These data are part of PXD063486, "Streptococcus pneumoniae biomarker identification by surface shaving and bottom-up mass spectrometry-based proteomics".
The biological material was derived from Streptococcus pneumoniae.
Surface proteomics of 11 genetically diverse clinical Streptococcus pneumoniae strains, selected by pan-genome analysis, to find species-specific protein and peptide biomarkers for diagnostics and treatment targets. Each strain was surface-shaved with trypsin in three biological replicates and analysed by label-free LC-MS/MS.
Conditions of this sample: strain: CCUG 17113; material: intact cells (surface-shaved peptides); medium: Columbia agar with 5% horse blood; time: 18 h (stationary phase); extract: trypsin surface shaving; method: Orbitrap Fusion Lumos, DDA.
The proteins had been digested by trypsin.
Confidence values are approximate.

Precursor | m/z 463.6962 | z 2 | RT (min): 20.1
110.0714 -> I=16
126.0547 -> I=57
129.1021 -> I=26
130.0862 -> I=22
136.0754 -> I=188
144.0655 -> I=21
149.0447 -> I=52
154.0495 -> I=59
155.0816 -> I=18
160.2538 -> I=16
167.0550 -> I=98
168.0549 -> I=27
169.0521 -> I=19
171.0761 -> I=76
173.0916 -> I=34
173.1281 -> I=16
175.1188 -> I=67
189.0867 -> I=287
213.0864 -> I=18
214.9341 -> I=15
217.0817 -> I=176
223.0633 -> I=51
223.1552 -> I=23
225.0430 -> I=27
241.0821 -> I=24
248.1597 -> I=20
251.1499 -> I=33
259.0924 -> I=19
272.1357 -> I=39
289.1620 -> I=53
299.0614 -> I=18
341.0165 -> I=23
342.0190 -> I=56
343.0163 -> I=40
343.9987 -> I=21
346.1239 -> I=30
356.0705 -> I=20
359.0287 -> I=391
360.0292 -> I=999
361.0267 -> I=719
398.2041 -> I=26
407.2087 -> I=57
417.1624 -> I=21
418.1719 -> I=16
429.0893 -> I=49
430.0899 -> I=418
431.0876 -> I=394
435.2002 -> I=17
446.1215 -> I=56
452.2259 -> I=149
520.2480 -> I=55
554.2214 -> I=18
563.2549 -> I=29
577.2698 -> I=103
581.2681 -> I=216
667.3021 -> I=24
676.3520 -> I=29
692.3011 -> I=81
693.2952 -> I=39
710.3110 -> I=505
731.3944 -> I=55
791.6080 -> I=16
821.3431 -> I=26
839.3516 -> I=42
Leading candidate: SEEEYNR [near certain]
Molecular formula: C37H55N11O17; Theoretical neutral mass: 925.3777 Da; Matched intensity: 30%; Cleavages seen: 6 of 6; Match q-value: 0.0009; Neutral mass: 925.378 Da; Order not fixed by the main ion series: none
Labelled peaks: 136.0754 = imm. Y, 175.1188 = y1, 189.0867 = a2, 217.0817 = b2, 272.1357 = y2-NH3, 289.1620 = y2, 346.1239 = b3, 435.2002 = y3-NH3, 452.2259 = y3, 563.2549 = y4-H2O, 581.2681 = y4, 692.3011 = y5-H2O, 710.3110 = y5, 821.3431 = y6-H2O, 839.3516 = y6